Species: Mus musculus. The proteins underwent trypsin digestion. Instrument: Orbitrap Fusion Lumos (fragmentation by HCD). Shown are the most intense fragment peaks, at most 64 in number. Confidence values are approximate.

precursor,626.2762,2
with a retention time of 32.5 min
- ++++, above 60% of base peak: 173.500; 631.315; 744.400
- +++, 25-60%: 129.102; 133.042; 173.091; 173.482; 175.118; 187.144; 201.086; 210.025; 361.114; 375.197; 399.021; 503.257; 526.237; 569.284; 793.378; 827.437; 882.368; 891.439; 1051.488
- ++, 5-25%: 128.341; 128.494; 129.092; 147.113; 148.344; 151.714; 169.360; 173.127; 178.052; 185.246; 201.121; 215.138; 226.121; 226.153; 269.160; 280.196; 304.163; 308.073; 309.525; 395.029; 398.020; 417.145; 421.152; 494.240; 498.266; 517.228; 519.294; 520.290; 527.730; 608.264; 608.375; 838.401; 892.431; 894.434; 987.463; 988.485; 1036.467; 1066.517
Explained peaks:
175.118	y1+ +R
304.163	y2+ +E
375.197	y3+ +A
503.257	y4+ +Q
631.315	y5+ +Q
744.400	y6+ +L
891.439	y7+ +M(ox)
526.237	y8++ +C(cam)
201.086	b2+ +AE
361.114	b3+ +C(cam)
827.437	y7-CH4SO+
987.463	y8-CH4SO+
494.240	y8-CH4SO++
517.228	y8-H2O++
173.091	a2+
133.042	imm. C(cam)
Putative peptide: AEC(cam)M(ox)LQQAER (almost certain)
Chemical formula: C48H82N16O19S2
Monoisotopic mass: 1250.5384 Da
Error: -0.4 ppm
Intensity explained: 41%
Bonds covered: 8 of 9
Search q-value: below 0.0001
Measured neutral mass: 1250.538 Da